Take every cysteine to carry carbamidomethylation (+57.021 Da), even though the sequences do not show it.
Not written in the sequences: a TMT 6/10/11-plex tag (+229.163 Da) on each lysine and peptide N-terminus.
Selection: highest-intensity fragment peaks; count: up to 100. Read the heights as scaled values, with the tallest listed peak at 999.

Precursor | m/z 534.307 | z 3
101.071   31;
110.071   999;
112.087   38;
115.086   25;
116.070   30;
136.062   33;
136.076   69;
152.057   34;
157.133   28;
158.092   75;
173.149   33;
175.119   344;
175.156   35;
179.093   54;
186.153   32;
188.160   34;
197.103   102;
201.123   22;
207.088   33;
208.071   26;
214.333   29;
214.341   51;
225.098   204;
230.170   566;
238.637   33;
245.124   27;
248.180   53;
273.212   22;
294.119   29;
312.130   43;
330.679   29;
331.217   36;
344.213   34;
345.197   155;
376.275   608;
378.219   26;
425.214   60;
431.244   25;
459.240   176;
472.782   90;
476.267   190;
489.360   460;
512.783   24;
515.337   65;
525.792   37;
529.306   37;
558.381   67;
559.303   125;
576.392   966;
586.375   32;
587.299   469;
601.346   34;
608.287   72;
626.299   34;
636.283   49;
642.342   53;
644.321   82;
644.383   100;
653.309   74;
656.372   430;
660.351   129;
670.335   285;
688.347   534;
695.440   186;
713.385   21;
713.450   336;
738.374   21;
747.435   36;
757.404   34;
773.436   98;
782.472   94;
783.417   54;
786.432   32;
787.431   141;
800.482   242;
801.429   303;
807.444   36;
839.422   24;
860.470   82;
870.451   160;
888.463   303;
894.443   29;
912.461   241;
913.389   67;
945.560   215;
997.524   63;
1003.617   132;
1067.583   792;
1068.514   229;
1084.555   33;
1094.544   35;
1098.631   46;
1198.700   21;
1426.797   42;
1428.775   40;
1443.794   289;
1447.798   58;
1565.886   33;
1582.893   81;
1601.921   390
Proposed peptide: DNQTLSHSLK, 99%
Modified residues: only the fixed ones; Formula: C63[13C]8H119N17[15N]2O22; Theoretical neutral mass: 1599.8986 Da; Share of listed intensity explained: 58%; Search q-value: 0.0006; From protein: Vesicle transport protein USE1 (USE1, Q9NZ43); Protein positions: 197-206; Protein's organism: Homo sapiens; Neutral mass: 1599.899 Da; Order taken from the database: none
Peak annotations: 376.275 (y1), 489.360 (y2), 576.392 (y3), 713.450 (y4), 800.482 (y5), 345.197 (b1), 459.240 (b2), 587.299 (b3), 688.347 (b4), 801.429 (b5), 888.463 (b6), 558.381 (y3-H2O), 695.440 (y4-H2O), 782.472 (y5-H2O), 670.335 (b4-H2O), 783.417 (b5-H2O), 870.451 (b6-H2O), 1094.544 (b8-H2O), 431.244 (a2), 559.303 (a3), 660.351 (a4), 773.436 (a5), 860.470 (a6), 197.103 (int SH-CO), 201.123 (int LS), 207.088 (int SH-H2O), 225.098 (int SH), 294.119 (int SHS-H2O), 312.130 (int SHS), 425.214 (int LSHS), 101.071 (Imm-Q), 110.071 (Imm-H), 230.170 (whole tag)

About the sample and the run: The specimen is from Homo sapiens. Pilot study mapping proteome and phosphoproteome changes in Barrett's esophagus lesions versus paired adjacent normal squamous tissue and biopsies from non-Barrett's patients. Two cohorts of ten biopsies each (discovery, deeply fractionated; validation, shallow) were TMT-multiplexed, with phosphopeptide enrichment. Sample conditions: material: esophageal biopsy; multiplexed: Barrett's esophagus, paired adjacent normal and non-Barrett's control biopsies. Cleaved with trypsin. For these measurements the instrument was Q Exactive HF-X. These are deconvoluted peaks, so an ion of higher charge, the precursor included, can appear at its 1+ m/z.